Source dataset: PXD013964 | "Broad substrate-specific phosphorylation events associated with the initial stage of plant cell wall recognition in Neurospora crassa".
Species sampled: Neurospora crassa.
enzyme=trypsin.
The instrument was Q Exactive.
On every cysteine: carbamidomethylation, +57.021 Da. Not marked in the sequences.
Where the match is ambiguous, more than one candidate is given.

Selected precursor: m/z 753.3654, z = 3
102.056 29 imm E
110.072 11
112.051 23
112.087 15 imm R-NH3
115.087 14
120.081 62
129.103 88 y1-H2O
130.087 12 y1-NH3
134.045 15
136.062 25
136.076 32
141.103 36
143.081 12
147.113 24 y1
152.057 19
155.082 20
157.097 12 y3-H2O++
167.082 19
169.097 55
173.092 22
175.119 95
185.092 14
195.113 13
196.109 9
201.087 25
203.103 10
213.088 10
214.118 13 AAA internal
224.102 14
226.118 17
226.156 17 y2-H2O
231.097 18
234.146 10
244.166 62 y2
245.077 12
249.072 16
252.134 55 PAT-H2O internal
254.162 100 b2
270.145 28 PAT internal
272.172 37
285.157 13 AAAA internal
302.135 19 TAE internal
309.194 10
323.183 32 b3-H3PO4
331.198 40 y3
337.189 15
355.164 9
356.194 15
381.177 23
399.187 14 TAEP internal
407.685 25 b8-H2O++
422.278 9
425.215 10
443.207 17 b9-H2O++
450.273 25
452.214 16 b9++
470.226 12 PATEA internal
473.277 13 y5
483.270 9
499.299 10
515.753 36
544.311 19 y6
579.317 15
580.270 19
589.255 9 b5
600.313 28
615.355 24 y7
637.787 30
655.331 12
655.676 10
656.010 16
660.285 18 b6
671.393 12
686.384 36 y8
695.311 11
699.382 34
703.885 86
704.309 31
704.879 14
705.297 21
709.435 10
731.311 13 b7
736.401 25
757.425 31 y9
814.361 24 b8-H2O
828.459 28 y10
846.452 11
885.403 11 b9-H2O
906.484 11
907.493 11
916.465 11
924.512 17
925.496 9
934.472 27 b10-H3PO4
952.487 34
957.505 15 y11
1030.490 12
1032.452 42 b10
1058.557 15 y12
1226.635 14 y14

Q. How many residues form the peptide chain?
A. A total of 24 residues.

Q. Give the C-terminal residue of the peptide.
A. K, that is, lysine.

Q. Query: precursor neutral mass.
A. 2257.074 Da = 3 × (m/z − 1.00728).

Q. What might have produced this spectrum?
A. RPS[+79.9663]PAAATAEPATEAAAAAAASPK (confidence 0.99)

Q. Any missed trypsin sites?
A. No site was missed.

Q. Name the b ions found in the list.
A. b2, b5, b6, b7, b9 and b10.

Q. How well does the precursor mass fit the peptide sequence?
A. The expected m/z is 753.3653, making the error +0.2 ppm.

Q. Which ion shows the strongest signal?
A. m/z 254.162 is labelled b2, which refers to the first 2 residues (RP), charge 1+.